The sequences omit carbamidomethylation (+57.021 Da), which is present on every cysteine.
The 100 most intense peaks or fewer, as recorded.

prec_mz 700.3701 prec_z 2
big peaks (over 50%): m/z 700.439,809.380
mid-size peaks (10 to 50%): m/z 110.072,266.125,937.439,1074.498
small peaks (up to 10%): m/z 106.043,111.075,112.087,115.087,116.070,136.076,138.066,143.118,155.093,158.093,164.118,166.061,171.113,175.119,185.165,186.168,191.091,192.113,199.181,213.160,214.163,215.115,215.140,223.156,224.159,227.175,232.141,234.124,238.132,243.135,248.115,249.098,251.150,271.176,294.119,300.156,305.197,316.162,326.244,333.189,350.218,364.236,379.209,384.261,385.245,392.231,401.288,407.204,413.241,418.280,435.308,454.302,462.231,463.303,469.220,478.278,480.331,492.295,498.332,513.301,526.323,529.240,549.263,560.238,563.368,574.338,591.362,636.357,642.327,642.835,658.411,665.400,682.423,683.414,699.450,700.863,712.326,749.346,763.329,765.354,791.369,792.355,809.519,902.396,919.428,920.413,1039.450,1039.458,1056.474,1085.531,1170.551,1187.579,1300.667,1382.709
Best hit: VLIHQPYSETGR - secure, 99%
Elemental formula: C62H98N18O19 | Monoisotopic mass: 1398.7256 Da | Backbone bonds with an ion: 11 of 11 | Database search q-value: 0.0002 | Protein's organism: Streptomyces rimosus | Measured neutral mass: 1398.726 Da | Residues the ladder does not order: none
Assignments:
m/z 175.119: y1
m/z 232.141: y2
m/z 333.189: y3
m/z 462.231: y4
m/z 549.263: y5
m/z 712.326: y6
m/z 809.380: y7
m/z 937.439: y8
m/z 469.220: y8++
m/z 1074.498: y9
m/z 1187.579: y10
m/z 1300.667: y11
m/z 213.160: b2
m/z 326.244: b3
m/z 463.303: b4
m/z 591.362: b5
m/z 158.093: y1-NH3
m/z 215.115: y2-NH3
m/z 316.162: y3-NH3
m/z 791.369: y7-H2O
m/z 792.355: y7-NH3
m/z 919.428: y8-H2O
m/z 920.413: y8-NH3
m/z 529.240: y9-NH3++
m/z 1170.551: y10-NH3
m/z 642.327: y11-NH3++
m/z 574.338: b5-NH3
m/z 185.165: a2
m/z 435.308: a4
m/z 563.368: a5
m/z 199.181: internal-LI-CO
m/z 223.156: internal-IH-CO
m/z 227.175: internal-LI
m/z 238.132: internal-HQ-CO
m/z 251.150: internal-IH
m/z 266.125: internal-HQ
m/z 364.236: internal-LIH
m/z 379.209: internal-IHQ
m/z 492.295: internal-LIHQ
m/z 110.072: imm. H
m/z 112.087: imm. R-NH3
m/z 136.076: imm. Y
m/z 111.075: imm. H iso1
m/z 186.168: a2 iso1
m/z 214.163: b2 iso1
m/z 224.159: internal-IH-CO iso1
m/z 642.835: y11-NH3++ iso1

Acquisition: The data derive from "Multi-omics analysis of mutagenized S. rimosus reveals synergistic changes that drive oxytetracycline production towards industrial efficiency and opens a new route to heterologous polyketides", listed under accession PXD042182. The sample comes from Streptomyces rimosus subsp. rimosus. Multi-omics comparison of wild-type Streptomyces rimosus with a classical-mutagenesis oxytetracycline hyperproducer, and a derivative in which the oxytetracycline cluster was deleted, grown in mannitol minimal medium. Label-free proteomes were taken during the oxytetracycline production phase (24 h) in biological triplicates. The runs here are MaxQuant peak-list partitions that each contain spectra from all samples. Experimental condition: material: cells. The proteins had been digested by trypsin. Instrument used: Q Exactive HF. Fragment peaks have been charge-reduced to 1+ wherever their charge could be determined.